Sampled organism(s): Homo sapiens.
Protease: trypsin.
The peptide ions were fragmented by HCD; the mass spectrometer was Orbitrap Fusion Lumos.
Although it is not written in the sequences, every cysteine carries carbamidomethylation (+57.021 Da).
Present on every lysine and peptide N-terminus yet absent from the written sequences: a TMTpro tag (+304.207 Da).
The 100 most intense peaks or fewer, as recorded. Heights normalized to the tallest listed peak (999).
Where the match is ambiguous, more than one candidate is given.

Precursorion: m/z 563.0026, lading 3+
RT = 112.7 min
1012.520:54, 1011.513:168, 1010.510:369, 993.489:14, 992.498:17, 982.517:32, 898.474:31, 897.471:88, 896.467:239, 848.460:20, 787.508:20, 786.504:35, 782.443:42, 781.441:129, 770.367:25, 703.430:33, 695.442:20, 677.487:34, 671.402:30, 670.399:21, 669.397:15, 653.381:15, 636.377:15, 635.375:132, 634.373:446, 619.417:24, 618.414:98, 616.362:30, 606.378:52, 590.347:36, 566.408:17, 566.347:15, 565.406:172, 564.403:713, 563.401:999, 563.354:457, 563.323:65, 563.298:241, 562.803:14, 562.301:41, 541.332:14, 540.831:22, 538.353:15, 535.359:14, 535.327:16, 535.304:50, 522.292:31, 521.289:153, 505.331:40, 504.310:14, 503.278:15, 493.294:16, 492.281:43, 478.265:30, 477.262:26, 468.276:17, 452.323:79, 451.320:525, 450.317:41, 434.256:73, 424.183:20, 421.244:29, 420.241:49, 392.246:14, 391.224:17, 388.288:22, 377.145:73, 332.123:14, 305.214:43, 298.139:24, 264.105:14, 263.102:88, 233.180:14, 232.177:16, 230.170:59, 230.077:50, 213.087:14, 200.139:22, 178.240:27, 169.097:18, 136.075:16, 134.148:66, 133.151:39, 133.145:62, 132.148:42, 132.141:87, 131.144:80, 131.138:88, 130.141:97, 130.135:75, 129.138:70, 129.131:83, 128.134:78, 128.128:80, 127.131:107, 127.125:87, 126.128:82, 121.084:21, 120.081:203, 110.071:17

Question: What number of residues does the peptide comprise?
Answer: It has 9 residues.

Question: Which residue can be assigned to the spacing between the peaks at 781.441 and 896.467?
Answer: Measured gap 115.026 versus residue mass 115.027: a match to aspartate (D).

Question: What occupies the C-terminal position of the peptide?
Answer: Lysine, written K.

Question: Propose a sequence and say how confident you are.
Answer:
1. DTIFDNILK: 99%

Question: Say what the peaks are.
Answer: imm(F) at 120.081 | imm(F) isotope at 121.084 | reporter ion at 126.128 | reporter ion at 127.125 | reporter ion at 127.131 | reporter ion at 128.128 | reporter ion at 128.134 | reporter ion at 129.131 | reporter ion at 129.138 | reporter ion at 130.135 | reporter ion at 130.141 | reporter ion at 131.138 | reporter ion at 131.144 | reporter ion at 132.141 | reporter ion at 132.148 | reporter ion at 133.145 | reporter ion at 133.151 | reporter ion at 134.148 | internal DN at 230.077 | internal FD at 263.102 | internal FD isotope at 264.105 | cleaved tag at 305.214 | internal FDN at 377.145 | a1 at 392.246 | b1 at 420.241 | b1 isotope at 421.244 | y1 at 451.320 | y1 isotope at 452.323 | a2 at 493.294 | b2-H2O at 503.278 | b2 at 521.289 | b2 isotope at 522.292 | a3 at 606.378 | b3-H2O at 616.362 | b3 at 634.373 | b3 isotope at 635.375 | b3 2nd isotope at 636.377 | y3 at 677.487 | b4 at 781.441 | b4 isotope at 782.443 | b5 at 896.467 | b5 isotope at 897.471 | b5 2nd isotope at 898.474 | a6 at 982.517 | b6-H2O at 992.498 | b6-NH3 at 993.489 | b6 at 1010.510 | b6 isotope at 1011.513 | b6 2nd isotope at 1012.520

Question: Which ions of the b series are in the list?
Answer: b1, b2, b3, b4, b5 and b6.

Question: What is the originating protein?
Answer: Guanine nucleotide-binding protein subunit alpha-12 (GNA12, Q03113), residues 95 to 103.